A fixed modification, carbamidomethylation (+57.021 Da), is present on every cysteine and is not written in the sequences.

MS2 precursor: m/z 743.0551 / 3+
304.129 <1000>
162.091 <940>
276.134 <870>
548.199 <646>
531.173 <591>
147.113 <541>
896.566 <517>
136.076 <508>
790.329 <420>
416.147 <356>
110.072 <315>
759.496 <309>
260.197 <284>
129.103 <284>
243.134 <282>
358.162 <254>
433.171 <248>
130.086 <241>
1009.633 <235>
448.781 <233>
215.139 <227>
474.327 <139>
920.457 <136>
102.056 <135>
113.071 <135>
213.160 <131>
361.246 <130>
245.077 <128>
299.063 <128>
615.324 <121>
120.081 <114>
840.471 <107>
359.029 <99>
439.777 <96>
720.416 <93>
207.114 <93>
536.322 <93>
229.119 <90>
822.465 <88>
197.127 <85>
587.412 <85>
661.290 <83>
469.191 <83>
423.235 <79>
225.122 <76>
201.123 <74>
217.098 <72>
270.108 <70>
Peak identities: 102.056 is E immonium; 110.072 is H immonium; 129.103 is y1-H2O; 130.086 is y1-NH3; 136.076 is Y immonium; 147.113 is y1; 162.091 is a1; 197.127 is int(LT-H2O); 201.123 is int(DL-CO); 215.139 is int(LT); 225.122 is int(LE-H2O); 229.119 is int(DL); 243.134 is int(LE); 245.077 is int(ED); 260.197 is y2; 276.134 is a2; 304.129 is b2; 358.162 is int(EDL); 361.246 is y3; 416.147 is b3-NH3; 423.235 is int(AIHT); 433.171 is b3; 439.777 is y8-H2O 2+; 448.781 is y8 2+; 474.327 is y4; 531.173 is b4-NH3; 548.199 is b4; 587.412 is y5; 661.290 is b5; 759.496 is y7; 790.329 is b6; 840.471 is y15 2+; 896.566 is y8; 1009.633 is y9
Best hit: (+26)-YNEDLELEDAIHTAILTLK [fairly confident, 90%]
Error: +0.7 ppm
Backbone bonds with an ion: 13 of 18
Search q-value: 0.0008
Protein: Proteasome subunit alpha type-2 (PSMA2, P25787)
Organism: Homo sapiens
Observed mass: 2226.143 Da
Residues the ladder does not order: Y1-N2, L7-A10, T13-A14

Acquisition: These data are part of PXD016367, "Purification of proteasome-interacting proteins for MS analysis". Organism of origin: Homo sapiens. Conditions of this sample: strain: HCT116; material: cells; genotype: PSMD6-EGFP-3xFLAG knock-in (homozygous); treatment: formaldehyde cross-linking 0.2%; extract: anti-FLAG pull-down, FLAG peptide elution. enzyme=trypsin. Fragmentation: HCD; instrument: Q Exactive.